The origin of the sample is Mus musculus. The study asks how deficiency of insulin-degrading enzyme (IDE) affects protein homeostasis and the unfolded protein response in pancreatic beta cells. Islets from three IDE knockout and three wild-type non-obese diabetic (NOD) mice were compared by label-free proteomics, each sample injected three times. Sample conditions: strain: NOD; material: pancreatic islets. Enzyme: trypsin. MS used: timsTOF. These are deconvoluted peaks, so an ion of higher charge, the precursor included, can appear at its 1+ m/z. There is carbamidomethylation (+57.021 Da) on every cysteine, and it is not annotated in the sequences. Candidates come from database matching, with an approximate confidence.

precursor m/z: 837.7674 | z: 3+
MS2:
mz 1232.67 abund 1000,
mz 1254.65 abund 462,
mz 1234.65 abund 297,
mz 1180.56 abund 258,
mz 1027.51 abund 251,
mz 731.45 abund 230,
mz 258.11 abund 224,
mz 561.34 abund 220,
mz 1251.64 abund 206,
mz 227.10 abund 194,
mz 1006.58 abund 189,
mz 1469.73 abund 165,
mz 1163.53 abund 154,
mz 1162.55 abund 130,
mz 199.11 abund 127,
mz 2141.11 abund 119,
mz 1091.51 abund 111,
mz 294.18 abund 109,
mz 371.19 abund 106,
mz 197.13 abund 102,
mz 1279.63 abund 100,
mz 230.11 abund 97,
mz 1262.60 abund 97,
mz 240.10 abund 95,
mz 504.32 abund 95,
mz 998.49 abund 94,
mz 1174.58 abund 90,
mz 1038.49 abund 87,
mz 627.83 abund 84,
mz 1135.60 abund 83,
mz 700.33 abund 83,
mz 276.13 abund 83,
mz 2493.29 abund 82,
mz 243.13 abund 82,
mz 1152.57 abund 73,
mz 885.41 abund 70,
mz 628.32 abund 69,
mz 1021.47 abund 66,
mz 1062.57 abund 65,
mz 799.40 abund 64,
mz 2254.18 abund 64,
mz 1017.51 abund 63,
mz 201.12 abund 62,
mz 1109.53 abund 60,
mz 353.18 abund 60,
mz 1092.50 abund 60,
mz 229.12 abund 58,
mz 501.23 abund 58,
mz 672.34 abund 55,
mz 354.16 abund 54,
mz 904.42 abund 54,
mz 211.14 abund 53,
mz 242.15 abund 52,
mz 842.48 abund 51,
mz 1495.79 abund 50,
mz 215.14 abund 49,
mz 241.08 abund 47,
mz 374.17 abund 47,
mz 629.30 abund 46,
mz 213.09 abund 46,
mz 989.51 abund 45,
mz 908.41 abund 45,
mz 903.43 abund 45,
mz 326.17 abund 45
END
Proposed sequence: none found
Precursor neutral mass: 2510.280 Da